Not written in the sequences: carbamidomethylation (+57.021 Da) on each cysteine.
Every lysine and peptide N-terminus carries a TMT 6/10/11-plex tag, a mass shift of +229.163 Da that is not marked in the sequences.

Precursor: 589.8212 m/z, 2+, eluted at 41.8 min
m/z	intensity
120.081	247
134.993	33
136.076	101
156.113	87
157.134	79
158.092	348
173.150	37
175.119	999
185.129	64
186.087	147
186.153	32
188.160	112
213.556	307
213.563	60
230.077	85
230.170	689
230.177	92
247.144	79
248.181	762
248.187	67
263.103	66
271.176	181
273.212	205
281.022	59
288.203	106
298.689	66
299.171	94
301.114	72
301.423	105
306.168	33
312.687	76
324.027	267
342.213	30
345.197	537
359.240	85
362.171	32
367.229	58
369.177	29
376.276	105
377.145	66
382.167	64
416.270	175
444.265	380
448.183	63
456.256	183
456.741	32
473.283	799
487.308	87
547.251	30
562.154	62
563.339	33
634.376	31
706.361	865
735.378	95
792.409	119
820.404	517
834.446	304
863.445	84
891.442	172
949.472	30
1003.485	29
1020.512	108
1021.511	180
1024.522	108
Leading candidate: DVFDNAIR
ID confidence: 0.99
Calculated monoisotopic mass: 1177.6294 Da
Bonds covered: 6 of 7
Precursor neutral mass: 1177.628 Da
Order not fixed by the main ion series: F3-D4
Peak labels: 120.081 -> imm F, 157.134 -> int AI-CO, 158.092 -> y1-NH3, 175.119 -> y1, 185.129 -> int AI, 186.087 -> int NA, 230.077 -> int DN, 230.170 -> cleaved tag, 247.144 -> int VF, 263.103 -> int FD, 271.176 -> y2-NH3, 288.203 -> y2, 299.171 -> int NAI, 301.114 -> int DNA, 342.213 -> y3-NH3, 345.197 -> b1, 359.240 -> y3, 362.171 -> int VFD, 377.145 -> int FDN, 416.270 -> a2, 444.265 -> b2, 448.183 -> int FDNA, 456.256 -> y4-NH3, 473.283 -> y4, 563.339 -> a3, 706.361 -> b4, 735.378 -> y6, 792.409 -> a5, 820.404 -> b5, 834.446 -> y7, 863.445 -> a6, 891.442 -> b6

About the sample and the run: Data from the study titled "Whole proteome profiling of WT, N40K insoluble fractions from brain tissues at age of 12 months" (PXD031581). Source organism: Mus musculus. Sample details: run type: fraction series; material: hippocampus; time: 12 months of age; extract: RIPA-insoluble fraction (8 M urea, 2% SDS); tmt mix: wild type and N40K transgenic; fraction: 36. The peptides come from proteins digested with trypsin. Recorded with HCD fragmentation (instrument: Q Exactive HF).